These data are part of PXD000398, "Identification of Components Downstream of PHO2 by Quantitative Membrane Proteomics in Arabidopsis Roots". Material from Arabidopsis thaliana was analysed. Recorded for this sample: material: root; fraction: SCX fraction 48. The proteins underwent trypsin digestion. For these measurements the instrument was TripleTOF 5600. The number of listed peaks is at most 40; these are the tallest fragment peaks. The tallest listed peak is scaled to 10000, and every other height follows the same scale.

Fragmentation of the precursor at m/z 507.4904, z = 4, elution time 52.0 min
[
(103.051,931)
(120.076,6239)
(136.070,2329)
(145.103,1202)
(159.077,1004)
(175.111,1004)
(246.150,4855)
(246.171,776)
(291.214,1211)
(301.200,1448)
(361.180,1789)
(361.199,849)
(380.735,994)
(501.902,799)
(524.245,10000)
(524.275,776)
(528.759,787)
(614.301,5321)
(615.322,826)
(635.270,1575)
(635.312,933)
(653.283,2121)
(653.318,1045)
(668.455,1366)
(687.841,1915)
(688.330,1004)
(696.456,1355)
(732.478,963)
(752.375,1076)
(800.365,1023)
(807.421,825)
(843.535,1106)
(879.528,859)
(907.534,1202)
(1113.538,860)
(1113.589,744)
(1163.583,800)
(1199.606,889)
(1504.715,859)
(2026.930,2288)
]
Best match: (+144.10)-M(+15.99)K(+144.10)PVFC(+45.99)GNFEYDAR - 0.99
Cleavages seen: 8 of 13
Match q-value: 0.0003
Neutral mass: 2025.932 Da
Peaks accounted for:
[
(103.051,931) = none
(120.076,6239) = none
(136.070,2329) = none
(145.103,1202) = none
(159.077,1004) = none
(175.111,1004) = none
(246.150,4855) = none
(246.171,776) = none
(291.214,1211) = none
(301.200,1448) = none
(361.180,1789) = y3
(361.199,849) = none
(380.735,994) = b4++
(501.902,799) = none
(524.245,10000) = y4
(524.275,776) = none
(528.759,787) = b6++
(614.301,5321) = b8++
(615.322,826) = none
(635.270,1575) = y5-H2O
(635.312,933) = none
(653.283,2121) = y5
(653.318,1045) = none
(668.455,1366) = none
(687.841,1915) = b9++
(688.330,1004) = none
(696.456,1355) = none
(732.478,963) = none
(752.375,1076) = none
(800.365,1023) = y6
(807.421,825) = none
(843.535,1106) = b5-CH4SO
(879.528,859) = none
(907.534,1202) = b5
(1113.538,860) = b7
(1113.589,744) = none
(1163.583,800) = none
(1199.606,889) = none
(1504.715,859) = none
(2026.930,2288) = precursor
]